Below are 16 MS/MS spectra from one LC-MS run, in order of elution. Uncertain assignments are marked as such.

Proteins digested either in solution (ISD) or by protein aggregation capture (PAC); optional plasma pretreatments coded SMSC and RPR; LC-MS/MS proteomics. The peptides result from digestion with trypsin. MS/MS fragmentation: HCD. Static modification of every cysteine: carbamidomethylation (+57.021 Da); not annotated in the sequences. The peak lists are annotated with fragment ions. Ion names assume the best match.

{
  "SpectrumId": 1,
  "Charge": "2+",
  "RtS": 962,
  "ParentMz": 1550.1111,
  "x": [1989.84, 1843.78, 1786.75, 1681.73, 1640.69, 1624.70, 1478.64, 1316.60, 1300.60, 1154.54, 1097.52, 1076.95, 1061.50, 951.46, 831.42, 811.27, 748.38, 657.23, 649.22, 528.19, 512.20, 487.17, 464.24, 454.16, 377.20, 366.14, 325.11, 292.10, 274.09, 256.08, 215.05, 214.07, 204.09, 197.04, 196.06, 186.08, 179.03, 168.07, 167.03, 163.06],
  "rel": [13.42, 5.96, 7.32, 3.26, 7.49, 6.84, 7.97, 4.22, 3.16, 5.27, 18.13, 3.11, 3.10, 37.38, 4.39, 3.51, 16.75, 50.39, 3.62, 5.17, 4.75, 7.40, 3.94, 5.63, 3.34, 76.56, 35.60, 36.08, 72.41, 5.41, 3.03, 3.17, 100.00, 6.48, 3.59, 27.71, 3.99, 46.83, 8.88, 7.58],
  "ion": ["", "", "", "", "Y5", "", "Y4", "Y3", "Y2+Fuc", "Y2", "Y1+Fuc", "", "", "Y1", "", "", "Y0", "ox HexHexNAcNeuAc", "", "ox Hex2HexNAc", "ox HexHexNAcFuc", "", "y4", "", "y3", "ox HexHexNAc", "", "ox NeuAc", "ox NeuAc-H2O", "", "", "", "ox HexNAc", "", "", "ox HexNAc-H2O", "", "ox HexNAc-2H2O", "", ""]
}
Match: GN(HexNAc4Hex5Fuc1NeuAc2)LSTEK
Chance of being right: 90%
Formula: C120H199N15O78
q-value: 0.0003

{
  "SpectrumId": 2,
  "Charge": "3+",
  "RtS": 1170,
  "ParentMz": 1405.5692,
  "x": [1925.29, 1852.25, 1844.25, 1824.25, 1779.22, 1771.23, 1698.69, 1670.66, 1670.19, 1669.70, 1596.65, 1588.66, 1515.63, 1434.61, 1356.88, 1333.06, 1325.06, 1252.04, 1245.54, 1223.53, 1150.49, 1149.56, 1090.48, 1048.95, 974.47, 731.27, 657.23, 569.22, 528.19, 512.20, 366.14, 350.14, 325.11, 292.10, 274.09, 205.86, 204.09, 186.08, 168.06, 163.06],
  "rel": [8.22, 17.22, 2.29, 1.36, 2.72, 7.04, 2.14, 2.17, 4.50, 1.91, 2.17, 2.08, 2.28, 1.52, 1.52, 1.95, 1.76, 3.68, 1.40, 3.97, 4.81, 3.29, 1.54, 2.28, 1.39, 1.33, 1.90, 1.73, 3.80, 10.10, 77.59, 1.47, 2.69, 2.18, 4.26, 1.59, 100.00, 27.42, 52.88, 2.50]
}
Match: no reliable match

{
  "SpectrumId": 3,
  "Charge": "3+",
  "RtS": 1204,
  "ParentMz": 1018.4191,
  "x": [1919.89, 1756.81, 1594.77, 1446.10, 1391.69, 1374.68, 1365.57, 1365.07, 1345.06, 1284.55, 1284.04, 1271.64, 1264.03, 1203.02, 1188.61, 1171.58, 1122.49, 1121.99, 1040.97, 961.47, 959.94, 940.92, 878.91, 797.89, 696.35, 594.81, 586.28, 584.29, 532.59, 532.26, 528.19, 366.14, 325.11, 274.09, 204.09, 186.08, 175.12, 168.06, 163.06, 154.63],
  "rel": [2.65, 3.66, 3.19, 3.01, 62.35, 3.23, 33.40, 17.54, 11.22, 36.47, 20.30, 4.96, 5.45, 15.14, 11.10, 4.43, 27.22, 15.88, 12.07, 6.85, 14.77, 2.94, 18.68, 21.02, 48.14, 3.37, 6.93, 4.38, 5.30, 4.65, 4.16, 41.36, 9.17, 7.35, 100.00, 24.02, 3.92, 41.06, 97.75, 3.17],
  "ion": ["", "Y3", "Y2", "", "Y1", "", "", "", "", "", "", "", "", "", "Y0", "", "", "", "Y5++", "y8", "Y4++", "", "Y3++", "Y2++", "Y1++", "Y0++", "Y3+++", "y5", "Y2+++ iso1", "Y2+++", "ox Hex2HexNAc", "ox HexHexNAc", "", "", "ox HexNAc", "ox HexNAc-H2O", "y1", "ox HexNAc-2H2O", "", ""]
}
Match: LNYTLSQGHR with an N-glycan of about 1865 Da, composition not settled
Chance of being right: 90%

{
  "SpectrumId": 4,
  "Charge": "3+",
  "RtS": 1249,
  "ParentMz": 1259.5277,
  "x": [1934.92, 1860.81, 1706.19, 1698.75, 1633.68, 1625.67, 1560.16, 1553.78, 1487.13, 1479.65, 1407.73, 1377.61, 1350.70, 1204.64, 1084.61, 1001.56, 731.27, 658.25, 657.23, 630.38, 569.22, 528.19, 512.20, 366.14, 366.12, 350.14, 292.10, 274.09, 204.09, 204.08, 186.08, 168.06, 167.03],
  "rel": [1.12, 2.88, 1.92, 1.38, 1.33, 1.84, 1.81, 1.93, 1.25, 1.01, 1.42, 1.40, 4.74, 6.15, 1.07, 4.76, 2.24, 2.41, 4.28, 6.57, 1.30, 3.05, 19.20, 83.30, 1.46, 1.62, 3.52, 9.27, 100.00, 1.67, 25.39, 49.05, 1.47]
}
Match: unknown

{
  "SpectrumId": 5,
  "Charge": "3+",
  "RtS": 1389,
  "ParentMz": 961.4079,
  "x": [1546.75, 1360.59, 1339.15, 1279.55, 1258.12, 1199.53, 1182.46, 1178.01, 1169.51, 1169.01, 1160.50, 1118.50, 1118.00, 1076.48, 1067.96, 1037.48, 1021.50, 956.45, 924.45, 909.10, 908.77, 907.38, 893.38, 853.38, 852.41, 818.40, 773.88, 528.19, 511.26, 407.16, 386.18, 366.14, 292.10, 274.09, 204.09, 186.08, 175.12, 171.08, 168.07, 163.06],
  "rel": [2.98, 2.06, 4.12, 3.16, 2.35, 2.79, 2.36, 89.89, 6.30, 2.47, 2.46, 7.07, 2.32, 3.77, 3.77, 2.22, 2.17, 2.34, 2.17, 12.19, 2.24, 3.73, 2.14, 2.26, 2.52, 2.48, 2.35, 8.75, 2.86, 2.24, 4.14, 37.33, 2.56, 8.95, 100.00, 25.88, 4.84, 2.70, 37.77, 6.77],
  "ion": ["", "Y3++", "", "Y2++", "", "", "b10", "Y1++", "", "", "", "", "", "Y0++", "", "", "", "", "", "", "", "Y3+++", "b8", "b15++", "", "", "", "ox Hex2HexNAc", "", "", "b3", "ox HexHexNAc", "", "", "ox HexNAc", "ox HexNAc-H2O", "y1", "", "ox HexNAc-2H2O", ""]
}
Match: RNDAGSYECEIQNPASANR plus an N-glycan near 730 Da; its composition is open
Chance of being right: 90%

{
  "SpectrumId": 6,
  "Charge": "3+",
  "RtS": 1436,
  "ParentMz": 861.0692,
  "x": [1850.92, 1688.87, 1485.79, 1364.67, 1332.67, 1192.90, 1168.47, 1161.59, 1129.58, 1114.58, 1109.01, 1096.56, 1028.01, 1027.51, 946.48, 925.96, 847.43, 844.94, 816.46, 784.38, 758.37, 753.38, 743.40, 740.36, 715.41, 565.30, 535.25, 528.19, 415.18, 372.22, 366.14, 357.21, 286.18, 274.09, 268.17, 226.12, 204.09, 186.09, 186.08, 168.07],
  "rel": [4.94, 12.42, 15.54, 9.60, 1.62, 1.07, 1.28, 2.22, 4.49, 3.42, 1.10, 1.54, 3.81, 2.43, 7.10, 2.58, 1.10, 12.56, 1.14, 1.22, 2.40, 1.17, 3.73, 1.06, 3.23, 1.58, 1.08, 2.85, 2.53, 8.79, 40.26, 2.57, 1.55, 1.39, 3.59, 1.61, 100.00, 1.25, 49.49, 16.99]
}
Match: no peptide assigned

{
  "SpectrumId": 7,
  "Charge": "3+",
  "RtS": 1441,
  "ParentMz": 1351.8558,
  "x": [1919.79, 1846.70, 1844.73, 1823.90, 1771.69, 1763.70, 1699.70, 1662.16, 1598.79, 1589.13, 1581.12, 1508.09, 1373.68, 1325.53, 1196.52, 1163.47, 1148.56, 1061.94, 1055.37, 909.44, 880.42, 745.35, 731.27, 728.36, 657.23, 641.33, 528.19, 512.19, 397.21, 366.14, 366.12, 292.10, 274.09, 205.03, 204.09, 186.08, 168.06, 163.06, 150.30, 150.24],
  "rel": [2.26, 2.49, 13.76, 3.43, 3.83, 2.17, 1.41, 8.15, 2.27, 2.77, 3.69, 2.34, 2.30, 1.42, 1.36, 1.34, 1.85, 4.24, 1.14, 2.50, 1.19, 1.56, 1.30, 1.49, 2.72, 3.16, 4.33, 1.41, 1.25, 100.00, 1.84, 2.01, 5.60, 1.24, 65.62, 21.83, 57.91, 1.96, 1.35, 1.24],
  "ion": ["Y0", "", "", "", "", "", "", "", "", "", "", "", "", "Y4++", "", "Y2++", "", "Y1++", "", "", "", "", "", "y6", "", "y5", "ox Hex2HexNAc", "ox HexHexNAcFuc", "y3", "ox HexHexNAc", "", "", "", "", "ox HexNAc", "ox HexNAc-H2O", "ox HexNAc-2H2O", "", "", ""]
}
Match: NPCTSEQNCTSPFSYK with an N-glycan of about 2134 Da, composition not settled
Chance of being right: 90%

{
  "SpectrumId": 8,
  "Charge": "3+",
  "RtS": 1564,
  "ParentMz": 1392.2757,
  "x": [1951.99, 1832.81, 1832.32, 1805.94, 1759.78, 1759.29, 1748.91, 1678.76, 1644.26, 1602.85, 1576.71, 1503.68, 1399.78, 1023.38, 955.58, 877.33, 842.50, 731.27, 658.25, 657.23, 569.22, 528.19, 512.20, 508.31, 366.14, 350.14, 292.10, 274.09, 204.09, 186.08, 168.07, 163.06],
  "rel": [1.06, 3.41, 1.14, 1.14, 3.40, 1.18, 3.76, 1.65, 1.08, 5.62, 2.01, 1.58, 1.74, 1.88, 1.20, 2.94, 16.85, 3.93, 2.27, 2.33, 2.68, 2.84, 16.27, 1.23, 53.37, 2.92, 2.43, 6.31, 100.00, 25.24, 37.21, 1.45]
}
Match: not identified

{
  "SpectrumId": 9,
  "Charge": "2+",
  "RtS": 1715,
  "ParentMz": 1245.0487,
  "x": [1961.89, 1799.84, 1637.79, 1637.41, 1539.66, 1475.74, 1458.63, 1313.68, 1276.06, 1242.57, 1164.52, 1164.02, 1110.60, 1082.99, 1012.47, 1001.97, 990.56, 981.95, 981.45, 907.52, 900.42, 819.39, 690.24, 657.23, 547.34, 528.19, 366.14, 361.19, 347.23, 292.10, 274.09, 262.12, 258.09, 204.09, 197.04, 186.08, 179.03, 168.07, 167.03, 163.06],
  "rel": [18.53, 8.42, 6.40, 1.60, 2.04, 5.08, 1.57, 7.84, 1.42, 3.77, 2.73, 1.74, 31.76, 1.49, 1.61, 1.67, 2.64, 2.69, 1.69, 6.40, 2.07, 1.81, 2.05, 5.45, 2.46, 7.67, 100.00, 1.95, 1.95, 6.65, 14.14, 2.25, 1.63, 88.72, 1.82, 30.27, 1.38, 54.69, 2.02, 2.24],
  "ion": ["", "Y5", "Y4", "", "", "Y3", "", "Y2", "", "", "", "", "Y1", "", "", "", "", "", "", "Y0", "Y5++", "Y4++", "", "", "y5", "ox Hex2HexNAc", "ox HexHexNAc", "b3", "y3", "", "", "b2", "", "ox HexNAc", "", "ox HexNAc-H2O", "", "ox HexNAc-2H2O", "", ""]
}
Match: FNVSLTVK, glycosylated (about 1582 Da of glycan, composition uncertain)
Chance of being right: 90%

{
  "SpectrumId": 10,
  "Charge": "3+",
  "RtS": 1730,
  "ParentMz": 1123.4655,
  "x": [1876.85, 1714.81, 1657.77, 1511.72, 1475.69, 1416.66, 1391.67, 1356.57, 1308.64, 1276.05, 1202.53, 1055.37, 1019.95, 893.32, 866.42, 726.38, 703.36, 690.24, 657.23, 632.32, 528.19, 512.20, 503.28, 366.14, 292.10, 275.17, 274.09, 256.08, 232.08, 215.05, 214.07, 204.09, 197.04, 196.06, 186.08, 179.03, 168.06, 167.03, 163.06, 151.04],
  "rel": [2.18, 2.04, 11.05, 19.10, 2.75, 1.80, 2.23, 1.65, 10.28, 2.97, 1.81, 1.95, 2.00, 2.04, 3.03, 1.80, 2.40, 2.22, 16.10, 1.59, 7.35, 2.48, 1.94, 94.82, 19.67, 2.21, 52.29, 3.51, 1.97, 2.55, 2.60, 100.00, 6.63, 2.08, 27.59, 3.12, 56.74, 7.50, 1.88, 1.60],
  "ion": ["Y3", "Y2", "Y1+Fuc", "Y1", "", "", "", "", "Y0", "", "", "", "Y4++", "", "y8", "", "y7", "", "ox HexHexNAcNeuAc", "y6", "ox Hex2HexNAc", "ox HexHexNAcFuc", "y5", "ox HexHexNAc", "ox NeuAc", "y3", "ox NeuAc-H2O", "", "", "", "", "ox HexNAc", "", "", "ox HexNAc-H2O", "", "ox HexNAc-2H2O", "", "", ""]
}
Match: N(HexNAc4Hex5Fuc1NeuAc1)ASGIYAEIDGAK
Chance of being right: 90%
Formula: C135H218N20O78
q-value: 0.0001

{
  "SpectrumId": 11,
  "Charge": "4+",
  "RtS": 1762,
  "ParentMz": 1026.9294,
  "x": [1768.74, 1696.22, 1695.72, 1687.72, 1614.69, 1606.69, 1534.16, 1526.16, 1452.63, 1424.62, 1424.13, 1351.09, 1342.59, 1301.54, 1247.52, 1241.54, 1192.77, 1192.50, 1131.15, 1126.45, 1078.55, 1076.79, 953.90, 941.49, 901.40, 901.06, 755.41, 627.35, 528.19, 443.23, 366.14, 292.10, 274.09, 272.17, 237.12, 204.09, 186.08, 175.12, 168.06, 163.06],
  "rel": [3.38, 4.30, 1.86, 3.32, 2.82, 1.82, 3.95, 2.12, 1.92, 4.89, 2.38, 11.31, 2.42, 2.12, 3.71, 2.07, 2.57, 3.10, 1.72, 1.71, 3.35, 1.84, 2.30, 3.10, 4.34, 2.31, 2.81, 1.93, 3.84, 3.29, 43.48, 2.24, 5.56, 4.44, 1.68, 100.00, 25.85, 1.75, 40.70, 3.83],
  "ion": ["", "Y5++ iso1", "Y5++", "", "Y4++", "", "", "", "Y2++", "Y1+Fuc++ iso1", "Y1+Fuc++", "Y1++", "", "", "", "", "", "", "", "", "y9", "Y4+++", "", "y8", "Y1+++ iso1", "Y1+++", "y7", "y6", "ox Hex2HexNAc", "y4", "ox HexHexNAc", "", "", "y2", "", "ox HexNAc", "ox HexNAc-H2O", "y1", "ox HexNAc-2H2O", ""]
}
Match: CSGDGLDSDGNQTLHWQAIGNPR carrying about 1607 Da of N-glycan of unsettled composition
Chance of being right: 90%

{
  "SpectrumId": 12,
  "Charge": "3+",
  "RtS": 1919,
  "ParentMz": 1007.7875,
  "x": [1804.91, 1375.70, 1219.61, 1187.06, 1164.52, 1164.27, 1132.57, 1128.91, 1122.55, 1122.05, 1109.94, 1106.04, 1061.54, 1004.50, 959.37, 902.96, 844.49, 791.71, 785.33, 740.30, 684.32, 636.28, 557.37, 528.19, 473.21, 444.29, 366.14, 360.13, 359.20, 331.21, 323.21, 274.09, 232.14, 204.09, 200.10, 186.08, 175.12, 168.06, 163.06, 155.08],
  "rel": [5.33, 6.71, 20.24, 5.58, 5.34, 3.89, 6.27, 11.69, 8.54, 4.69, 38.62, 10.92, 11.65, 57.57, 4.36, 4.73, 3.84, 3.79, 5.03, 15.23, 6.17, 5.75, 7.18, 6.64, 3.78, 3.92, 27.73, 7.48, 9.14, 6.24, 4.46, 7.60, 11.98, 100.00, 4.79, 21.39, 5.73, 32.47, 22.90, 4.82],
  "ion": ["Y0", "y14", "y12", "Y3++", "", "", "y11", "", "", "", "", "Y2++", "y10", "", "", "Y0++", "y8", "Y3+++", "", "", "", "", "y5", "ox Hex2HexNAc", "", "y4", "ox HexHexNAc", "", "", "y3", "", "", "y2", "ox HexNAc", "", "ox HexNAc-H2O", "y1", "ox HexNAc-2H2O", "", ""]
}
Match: LNTTGVSAGCTADLLVGR carrying about 1216 Da of N-glycan of unsettled composition
Chance of being right: 90%

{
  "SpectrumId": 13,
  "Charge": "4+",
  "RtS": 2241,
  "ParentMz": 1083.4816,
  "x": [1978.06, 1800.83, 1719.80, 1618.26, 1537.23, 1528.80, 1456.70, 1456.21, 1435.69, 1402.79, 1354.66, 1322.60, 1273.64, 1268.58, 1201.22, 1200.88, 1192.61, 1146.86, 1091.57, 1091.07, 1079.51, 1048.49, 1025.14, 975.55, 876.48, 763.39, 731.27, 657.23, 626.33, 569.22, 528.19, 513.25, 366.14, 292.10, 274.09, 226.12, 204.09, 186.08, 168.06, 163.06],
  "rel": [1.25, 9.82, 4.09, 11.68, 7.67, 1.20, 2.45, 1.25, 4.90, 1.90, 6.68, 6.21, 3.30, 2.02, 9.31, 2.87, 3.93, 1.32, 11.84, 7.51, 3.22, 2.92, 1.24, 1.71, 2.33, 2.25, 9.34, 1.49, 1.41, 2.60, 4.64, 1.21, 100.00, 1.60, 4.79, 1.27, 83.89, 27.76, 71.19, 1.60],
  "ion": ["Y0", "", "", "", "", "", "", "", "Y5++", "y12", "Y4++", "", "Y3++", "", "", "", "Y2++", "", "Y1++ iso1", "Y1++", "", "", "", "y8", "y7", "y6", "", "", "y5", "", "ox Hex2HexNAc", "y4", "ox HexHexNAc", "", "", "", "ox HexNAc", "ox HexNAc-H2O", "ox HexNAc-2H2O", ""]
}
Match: NSFNISNLLVLHLSHNR plus an N-glycan near 2353 Da; its composition is open
Chance of being right: 90%

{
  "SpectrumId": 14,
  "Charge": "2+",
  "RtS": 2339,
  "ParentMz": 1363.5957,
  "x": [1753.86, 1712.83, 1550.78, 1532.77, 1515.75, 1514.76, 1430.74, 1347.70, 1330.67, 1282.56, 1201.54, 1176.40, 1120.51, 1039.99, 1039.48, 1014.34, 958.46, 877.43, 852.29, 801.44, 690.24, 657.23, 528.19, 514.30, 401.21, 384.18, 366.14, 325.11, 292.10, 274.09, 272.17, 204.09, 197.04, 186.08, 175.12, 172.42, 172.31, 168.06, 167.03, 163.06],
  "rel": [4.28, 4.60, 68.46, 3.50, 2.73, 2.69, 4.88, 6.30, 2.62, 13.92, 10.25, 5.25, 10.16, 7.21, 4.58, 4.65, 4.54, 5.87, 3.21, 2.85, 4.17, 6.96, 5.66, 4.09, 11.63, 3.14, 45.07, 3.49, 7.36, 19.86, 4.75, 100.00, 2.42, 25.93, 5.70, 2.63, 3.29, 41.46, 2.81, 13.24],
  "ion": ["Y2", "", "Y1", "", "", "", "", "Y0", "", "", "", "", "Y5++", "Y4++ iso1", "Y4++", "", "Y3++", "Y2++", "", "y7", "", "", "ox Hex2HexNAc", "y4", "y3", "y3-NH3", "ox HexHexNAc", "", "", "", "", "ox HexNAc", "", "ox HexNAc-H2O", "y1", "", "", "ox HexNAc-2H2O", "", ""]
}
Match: FVNWSSLLPER plus an N-glycan near 1378 Da; its composition is open
Chance of being right: 90%

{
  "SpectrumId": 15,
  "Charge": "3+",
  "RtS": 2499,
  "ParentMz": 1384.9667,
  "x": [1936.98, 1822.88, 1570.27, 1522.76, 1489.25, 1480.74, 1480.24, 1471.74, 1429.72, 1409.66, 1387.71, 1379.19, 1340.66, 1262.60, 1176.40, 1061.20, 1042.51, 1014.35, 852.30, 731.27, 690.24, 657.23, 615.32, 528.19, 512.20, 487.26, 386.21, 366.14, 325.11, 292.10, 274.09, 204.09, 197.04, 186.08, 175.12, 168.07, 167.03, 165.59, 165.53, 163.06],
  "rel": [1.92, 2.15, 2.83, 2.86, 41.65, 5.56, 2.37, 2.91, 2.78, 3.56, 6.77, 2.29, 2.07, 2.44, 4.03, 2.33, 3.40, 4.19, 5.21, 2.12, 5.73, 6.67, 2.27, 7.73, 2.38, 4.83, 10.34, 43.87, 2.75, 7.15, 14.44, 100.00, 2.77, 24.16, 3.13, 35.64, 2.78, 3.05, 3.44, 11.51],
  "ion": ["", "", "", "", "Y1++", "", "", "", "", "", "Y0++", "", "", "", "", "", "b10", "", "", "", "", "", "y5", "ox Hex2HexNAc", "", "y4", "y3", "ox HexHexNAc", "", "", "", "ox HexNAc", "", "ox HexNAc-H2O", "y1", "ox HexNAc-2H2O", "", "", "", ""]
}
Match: IPSPTLFGNDINSVLFTTQNQTPNR carrying about 1378 Da of N-glycan of unsettled composition
Chance of being right: 90%

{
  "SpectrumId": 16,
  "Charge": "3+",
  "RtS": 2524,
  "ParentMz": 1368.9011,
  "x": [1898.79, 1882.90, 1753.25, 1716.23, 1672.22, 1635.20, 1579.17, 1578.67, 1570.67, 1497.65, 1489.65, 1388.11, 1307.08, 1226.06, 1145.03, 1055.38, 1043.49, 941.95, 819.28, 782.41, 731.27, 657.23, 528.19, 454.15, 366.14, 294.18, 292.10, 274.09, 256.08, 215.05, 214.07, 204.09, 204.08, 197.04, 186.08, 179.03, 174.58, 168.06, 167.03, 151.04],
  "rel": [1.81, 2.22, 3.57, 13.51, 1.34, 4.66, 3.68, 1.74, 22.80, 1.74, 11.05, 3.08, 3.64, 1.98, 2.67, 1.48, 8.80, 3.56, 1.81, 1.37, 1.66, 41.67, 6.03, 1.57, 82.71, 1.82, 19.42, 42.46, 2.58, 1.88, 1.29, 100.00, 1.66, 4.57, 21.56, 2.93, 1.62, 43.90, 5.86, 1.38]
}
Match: no confident match